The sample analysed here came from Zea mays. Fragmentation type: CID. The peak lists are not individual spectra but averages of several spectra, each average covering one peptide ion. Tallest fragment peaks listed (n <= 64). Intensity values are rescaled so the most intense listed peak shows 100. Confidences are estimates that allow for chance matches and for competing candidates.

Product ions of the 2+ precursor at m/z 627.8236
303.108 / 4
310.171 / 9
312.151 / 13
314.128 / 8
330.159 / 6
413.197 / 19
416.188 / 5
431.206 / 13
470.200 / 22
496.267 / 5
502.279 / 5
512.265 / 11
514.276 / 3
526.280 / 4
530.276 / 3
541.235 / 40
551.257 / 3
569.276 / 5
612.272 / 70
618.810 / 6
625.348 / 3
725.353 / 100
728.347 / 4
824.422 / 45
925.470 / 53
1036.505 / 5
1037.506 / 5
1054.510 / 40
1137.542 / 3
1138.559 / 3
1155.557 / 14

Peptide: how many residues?
It contains 11 residues.

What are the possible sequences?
{"VTETVLAAC(cam)YK": 0.99}

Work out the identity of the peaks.
ion	m/z
y2	310.171
y3	470.200
y4	541.235
y5	612.272
y6	725.353
y7	824.422
y8	925.470
y9	1054.510
y10	1155.557
b3	330.159
b4	431.206
b5	530.276
y9-H2O	1036.505
y10-H2O	1137.542
y10-H2O++	569.276
b3-H2O	312.151
b4-H2O	413.197
b5-H2O	512.265
b6-H2O	625.348
a5	502.279
precursor-H2O++	618.810
int. AAC(cam)	303.108
int. LAAC(cam)	416.188
y9-H2O 13C	1037.506
y10-H2O 13C	1138.559

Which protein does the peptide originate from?
Fructose-bisphosphate aldolase, cytoplasmic isozyme (P08440), residues 200 to 210.